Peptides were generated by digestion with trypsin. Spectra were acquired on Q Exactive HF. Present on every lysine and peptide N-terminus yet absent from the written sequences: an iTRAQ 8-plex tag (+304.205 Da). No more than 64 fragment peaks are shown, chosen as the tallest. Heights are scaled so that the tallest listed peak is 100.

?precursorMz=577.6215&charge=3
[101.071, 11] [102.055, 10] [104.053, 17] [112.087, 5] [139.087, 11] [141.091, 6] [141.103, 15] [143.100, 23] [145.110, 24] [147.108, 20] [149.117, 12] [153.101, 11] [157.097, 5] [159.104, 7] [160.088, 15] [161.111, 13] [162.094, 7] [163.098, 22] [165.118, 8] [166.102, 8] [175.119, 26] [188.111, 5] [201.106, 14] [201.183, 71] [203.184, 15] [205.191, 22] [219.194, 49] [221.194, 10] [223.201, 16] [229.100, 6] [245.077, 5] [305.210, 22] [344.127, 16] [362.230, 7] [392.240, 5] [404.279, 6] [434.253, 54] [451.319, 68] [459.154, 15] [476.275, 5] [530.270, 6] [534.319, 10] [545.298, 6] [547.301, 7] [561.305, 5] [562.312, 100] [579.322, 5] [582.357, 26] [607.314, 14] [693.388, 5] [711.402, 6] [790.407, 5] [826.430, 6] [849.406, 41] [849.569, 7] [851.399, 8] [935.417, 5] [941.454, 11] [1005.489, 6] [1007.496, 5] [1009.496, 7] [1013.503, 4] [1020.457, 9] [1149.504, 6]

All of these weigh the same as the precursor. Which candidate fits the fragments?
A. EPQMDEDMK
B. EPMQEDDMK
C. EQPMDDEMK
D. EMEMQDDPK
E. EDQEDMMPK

EQPMDDEMK, option C.

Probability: 0.99
Identified fragments:
101.071	Q immonium
102.055	E immonium
104.053	M immonium
305.210	intact tag
344.127	int PMD
434.253	b1
451.319	y1
459.154	int PMDD
534.319	a2
562.312	b2
582.357	y2
693.388	y3-H2O
711.402	y3
790.407	b4
826.430	y4
941.454	y5
1020.457	b6
1149.504	b7